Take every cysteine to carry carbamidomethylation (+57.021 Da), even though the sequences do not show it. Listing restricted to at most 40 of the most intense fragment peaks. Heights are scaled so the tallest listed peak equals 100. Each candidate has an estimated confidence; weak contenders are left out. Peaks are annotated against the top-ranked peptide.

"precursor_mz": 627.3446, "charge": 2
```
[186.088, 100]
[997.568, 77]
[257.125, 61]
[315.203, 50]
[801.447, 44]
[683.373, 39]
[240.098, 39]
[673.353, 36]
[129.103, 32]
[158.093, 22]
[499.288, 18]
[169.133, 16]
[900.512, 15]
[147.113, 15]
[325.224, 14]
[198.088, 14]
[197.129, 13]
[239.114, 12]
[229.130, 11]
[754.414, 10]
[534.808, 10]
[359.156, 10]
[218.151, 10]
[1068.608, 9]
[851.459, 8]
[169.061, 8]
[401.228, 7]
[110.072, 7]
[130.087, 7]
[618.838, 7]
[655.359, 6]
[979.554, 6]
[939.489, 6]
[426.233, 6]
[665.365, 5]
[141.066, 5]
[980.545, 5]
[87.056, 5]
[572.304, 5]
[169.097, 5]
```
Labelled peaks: 147.11: y1 +K, 218.15: y2 +A, 315.20: y3 +P, 572.30: y5 +QE, 673.35: y6 +T, 801.45: y7 +K, 401.23: y7^2, 900.51: y8 +V, 997.57: y9 +P, 499.29: y9^2, 1068.61: y10 +A, 534.81: y10^2, 186.09: b2 +NA, 257.13: b3 +A, 939.49: b9, 129.10: y1-H2O, 130.09: y1-NH3, 426.23: y4-H2O, 979.55: y9-H2O, 980.55: y9-NH3, 169.06: b2-NH3, 239.11: b3-H2O, 240.10: b3-NH3, 665.37: b7-NH3, 87.06: a1, 158.09: a2, 229.13: a3, 618.84: parent-NH3^2, 169.10: internal AP, 169.13: internal PV-CO, 197.13: internal PV, 325.22: internal PVK, 359.16: internal TQE, 683.37: internal PVKTQE
Proposed sequence: NAAPVKTQEPAK
Confidence: firm, 99%
Not ruled out: n/a
PTMs: none; Elemental formula: C54H92N16O18; Calculated monoisotopic mass: 1252.6776 Da; Error: -2.3 ppm; Cleavages seen: 9 of 11; Measured neutral mass: 1252.675 Da

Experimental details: The enzyme used for digestion was trypsin. Instrument used: Q Exactive HF. Fragmentation used: HCD.